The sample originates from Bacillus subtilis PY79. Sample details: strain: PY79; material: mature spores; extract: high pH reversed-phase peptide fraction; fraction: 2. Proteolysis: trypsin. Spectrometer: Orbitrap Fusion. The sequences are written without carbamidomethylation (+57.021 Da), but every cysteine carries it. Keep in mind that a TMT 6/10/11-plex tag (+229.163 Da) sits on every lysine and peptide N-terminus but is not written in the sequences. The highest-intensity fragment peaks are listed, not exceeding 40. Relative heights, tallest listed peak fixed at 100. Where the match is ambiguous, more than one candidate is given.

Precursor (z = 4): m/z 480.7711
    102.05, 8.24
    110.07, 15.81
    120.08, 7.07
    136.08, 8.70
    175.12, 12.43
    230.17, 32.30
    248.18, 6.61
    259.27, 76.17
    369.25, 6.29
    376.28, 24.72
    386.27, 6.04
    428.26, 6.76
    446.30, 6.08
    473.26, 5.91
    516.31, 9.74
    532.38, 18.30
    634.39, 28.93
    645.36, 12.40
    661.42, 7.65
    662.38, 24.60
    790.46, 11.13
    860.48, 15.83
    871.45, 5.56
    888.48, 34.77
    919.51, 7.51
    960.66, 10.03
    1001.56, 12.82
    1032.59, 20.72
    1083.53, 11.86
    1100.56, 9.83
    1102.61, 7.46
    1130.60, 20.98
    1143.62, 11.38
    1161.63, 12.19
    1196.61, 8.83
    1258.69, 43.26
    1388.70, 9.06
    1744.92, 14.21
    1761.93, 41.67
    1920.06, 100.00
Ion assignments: 102.05 -> E immonium, 120.08 -> F immonium, 175.12 -> y1+, 230.17 -> intact tag, 386.27 -> b1+, 516.31 -> b2-NH3+, 532.38 -> y2+, 634.39 -> a3+, 645.36 -> b3-NH3+, 661.42 -> y3+, 662.38 -> b3+, 790.46 -> y4+, 860.48 -> a5+, 871.45 -> b5-NH3+, 888.48 -> b5+, 919.51 -> y5+, 1001.56 -> b6+, 1032.59 -> y6+, 1102.61 -> a7+, 1130.60 -> b7+, 1143.62 -> y7-H2O+, 1161.63 -> y7+, 1258.69 -> y8+, 1388.70 -> b9+, 1920.06 -> precursor+
Proposed peptide: RFEPELEEEKR (0.99)
Modified residues: only the fixed ones
Calculated monoisotopic mass: 1919.0518 Da
Intensity explained: 65%
Backbone bonds with an ion: 9 of 10
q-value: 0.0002
Precursor neutral mass: 1919.055 Da